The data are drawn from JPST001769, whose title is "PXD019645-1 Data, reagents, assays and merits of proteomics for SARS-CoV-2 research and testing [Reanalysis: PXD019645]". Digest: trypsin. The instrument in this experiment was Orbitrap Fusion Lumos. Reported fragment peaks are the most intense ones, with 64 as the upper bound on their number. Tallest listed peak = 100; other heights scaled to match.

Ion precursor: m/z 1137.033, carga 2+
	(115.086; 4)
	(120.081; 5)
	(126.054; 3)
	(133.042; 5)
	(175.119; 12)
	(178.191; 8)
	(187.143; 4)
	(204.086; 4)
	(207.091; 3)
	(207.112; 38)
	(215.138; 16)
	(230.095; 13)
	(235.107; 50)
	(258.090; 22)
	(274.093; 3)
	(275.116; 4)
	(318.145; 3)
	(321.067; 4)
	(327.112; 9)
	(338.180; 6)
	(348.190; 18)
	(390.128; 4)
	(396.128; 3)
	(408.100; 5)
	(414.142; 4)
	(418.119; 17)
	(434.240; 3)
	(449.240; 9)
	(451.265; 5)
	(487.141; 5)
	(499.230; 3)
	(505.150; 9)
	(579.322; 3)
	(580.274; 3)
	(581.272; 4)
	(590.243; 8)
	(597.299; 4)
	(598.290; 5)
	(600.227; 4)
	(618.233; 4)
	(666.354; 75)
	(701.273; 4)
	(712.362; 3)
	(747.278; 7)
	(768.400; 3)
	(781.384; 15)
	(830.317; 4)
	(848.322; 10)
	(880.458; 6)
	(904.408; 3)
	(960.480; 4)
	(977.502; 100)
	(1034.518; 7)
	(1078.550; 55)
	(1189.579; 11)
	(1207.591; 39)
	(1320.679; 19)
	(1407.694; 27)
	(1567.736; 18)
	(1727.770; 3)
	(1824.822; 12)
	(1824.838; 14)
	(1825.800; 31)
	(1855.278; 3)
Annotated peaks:
175.119: y1 +R
338.180: y2 +Y
451.265: y3 +L
579.322: y4 +Q
666.354: y5 +S
781.384: y6 +D
880.458: y7 +V
977.502: y8 +P
1078.550: y9 +T
1207.591: y10 +E
1320.679: y11 +L
1407.694: y12 +S
1567.736: y13 +C(cam)
1727.770: y14 +C(cam)
1824.822: y15 +P
235.107: b2 +SF
348.190: b3 +L
449.240: b4 +T
434.240: y3-NH3
960.480: y8-NH3
1189.579: y10-H2O
904.408: y15-NH3²⁺
207.112: a2
187.143: internal LT-CO
215.138: internal LT
230.095: internal PC(cam)-CO
258.090: internal PC(cam)
321.067: internal C(cam)C(cam)
408.100: internal C(cam)C(cam)S
418.119: internal PC(cam)C(cam)
505.150: internal PC(cam)C(cam)S
618.233: internal PC(cam)C(cam)SL
747.278: internal PC(cam)C(cam)SLE
120.081: F immonium
133.042: C(cam) immonium
Best hit: SFLTPC(cam)C(cam)SLETPVDSQLYR
Chance of being right: 0.99
Monoisotopic mass: 2272.0504 Da
Matched intensity: 79%
Bonds covered: 17 of 18
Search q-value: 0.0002
Measured neutral mass: 2272.051 Da
Order taken from the database: S1-F2